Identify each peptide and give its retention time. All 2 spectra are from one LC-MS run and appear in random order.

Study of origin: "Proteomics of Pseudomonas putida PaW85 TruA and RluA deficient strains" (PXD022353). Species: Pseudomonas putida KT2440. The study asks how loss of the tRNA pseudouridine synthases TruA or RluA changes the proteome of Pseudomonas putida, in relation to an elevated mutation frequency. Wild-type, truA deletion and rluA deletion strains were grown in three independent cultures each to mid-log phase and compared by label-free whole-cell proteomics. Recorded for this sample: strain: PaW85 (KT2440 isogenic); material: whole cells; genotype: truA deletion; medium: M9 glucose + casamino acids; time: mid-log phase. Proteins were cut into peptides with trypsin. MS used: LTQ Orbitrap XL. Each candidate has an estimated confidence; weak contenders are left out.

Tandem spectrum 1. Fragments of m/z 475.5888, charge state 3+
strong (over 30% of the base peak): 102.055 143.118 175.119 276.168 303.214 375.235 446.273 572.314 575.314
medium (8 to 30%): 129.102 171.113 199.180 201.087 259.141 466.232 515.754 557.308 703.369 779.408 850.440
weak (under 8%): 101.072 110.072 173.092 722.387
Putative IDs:
- LGHTLAEGAEAVTR | firm
Assignments: y4 at 446.273, y5 at 575.314, a2 at 143.118, y3 at 375.235, y1 at 175.119, y2 at 276.168, immonium E at 102.055, y7 at 703.369, b2 at 171.113, b9 at 850.440, b8 at 779.408, y5-H2O at 557.308, y2-NH3 at 259.141, AE internal at 201.087, AE-CO internal at 173.092, immonium H at 110.072, b7 at 722.387
Retention time: 80.1 min

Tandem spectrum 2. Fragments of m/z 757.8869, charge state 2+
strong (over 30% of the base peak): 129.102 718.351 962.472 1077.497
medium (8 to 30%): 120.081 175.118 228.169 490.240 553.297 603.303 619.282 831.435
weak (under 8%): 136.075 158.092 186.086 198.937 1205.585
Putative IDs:
- [Gln->pyro-Glu]-QVVKDMLVEWER | firm
Assignments: y8 at 1077.497, y5 at 718.351, y7 at 962.472, y9++ at 603.303, y4 at 619.282, b5 at 553.297, y6 at 831.435, y1 at 175.118, y3 at 490.240, VK internal at 228.169, y9 at 1205.585, y1-NH3 at 158.092
Retention time: 210.4 min